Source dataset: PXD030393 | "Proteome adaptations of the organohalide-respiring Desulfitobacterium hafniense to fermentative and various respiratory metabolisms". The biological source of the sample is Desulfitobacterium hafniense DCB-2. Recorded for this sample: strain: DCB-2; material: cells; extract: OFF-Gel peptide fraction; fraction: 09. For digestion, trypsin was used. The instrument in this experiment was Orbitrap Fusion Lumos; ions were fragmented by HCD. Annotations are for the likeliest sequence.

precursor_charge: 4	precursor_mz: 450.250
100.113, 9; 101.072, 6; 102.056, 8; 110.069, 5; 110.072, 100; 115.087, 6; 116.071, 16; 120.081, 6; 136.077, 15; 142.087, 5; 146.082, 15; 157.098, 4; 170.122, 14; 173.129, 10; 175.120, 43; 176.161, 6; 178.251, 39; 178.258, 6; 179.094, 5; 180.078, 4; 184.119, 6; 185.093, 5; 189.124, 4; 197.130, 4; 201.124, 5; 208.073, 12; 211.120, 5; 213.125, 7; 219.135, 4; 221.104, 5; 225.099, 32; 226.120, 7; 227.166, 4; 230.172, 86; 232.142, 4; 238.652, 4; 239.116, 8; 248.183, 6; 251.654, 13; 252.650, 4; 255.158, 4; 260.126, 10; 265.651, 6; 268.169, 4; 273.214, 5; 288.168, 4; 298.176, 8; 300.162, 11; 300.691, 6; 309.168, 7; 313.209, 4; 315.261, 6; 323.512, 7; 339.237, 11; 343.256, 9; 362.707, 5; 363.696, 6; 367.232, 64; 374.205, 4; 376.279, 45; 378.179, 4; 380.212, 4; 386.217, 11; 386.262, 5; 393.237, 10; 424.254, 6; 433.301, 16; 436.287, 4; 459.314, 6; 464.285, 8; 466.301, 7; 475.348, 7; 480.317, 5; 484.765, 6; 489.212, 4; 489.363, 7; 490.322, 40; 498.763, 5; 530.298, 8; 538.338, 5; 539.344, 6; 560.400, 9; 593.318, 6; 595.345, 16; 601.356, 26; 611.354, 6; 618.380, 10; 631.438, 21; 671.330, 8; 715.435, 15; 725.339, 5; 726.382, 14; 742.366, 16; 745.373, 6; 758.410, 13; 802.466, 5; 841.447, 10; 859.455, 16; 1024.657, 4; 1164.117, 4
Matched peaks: y1 +K[TMT6plex] (376.279); y2 +G (433.301); y3 +G (490.322); y4 +Q (618.380); y5 +P (715.435); y6 +S (802.466); b1 +[TMT6plex]-H (367.232); b1(2+) (184.119); b2 +V (466.301); b3 +E (595.345); b3(2+) (298.176); b4 +Y (758.410); b5 +T (859.455); b6(2+) +H (498.763); y4-17 (601.356); y9-18(2+) (593.318); b5-18 (841.447); a1 (339.237); int YTHS (489.212); imm(Q) (101.072); imm(E) (102.056); imm(H) (110.072); imm(Y) (136.077); intact tag (230.172)
Interpretation: [TMT6plex]-HVEYTHSPQGGK[TMT6plex] - very strong, 99%
Formula: C74[13C]8H126N20[15N]2O23
Backbone bonds with an ion: 11 of 11
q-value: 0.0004
From protein: Glutamate synthase (Ferredoxin) (Dhaf_0946, B8FYC2)
Protein positions: 1472-1483
Neutral mass: 1796.971 Da
Residues whose order the peaks leave open: none